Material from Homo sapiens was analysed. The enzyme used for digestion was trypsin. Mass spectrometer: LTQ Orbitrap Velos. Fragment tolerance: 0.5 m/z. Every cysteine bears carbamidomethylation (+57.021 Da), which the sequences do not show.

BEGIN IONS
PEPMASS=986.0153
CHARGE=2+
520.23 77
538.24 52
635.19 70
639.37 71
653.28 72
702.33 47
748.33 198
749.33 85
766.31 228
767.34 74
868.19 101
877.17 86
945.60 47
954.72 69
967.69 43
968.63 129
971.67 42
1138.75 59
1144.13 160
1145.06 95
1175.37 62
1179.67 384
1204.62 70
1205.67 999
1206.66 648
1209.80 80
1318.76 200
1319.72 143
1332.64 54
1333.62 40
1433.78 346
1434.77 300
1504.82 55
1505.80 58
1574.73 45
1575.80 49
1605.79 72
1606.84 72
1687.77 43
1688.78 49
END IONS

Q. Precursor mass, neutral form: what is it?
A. Take the m/z, subtract 1.00728, multiply what remains by 2, and you get 1970.016 Da.

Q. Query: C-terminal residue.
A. Lysine, i.e. K.

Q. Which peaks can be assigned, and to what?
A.
639.37 y5+
1205.67 y10+
1318.76 y11+
1433.78 y12+
1504.82 y13+
1605.79 y14+
877.17 y15++
538.24 b5+
653.28 b6+
766.31 b7+
1332.64 b12+
1574.73 b14+
1687.77 b15+
868.19 y15-H2O++
520.23 b5-H2O+
635.19 b6-H2O+
748.33 b7-H2O+
749.33 b7-H2O+ isotope
767.34 b7+ isotope
1206.66 y10+ isotope
1319.72 y11+ isotope
1333.62 b12+ isotope
1434.77 y12+ isotope
1505.80 y13+ isotope
1575.80 b14+ isotope
1606.84 y14+ isotope
1688.78 b15+ isotope

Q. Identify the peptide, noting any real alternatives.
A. AFM(+15.99)TADLPNELIELLEK(+8.01)
ID confidence: 99%

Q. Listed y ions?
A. y5, y10, y11, y12, y13, y14 and y15.